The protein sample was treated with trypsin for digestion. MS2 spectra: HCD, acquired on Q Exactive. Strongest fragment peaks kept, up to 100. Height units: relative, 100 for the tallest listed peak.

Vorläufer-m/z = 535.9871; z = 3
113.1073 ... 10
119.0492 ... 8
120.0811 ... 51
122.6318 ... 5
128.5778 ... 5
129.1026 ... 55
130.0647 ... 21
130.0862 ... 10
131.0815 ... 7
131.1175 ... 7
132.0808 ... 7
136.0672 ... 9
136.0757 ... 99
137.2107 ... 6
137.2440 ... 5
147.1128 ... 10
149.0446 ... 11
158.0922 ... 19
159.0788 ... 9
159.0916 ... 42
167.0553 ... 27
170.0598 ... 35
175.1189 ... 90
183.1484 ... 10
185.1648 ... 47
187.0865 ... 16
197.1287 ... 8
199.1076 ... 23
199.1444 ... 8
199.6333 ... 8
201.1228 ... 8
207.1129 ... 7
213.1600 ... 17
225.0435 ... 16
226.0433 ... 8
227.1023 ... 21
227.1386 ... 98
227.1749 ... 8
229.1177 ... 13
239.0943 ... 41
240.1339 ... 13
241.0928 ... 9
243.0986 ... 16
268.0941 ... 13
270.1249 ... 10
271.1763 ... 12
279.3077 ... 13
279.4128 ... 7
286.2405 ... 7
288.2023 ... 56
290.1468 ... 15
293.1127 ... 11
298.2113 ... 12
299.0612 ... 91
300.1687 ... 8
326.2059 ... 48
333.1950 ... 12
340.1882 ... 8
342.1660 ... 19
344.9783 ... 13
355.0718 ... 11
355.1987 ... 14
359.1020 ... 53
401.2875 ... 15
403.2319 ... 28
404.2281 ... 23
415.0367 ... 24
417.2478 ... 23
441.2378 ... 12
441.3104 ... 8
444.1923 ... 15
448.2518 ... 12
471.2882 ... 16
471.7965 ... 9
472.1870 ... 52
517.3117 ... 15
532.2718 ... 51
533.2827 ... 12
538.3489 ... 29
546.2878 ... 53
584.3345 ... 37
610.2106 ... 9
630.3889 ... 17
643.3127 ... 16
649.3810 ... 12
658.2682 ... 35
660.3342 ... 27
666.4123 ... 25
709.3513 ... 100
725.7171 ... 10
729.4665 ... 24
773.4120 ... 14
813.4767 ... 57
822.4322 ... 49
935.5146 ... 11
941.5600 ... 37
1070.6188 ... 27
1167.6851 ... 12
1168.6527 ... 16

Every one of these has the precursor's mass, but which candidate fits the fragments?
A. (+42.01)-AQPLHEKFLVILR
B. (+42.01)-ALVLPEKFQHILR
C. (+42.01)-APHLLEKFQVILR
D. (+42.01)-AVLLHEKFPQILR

The answer is B, (+42.01)-ALVLPEKFQHILR.

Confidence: 99%
Interpreted peaks:
F immonium 120.0811
y1-NH3 158.0922
y1 175.1189
a2 199.1444
b2 227.1386
y2-NH3 271.1763
y2 288.2023
a3 298.2113
b3 326.2059
int(LPE) 340.1882
int(PEK) 355.1987
y3 401.2875
int(KFQ) 404.2281
y7++ 471.2882
y4 538.3489
y9++ 584.3345
y5-NH3 649.3810
y5 666.4123
y6 813.4767
y7 941.5600
y8 1070.6188
y9 1167.6851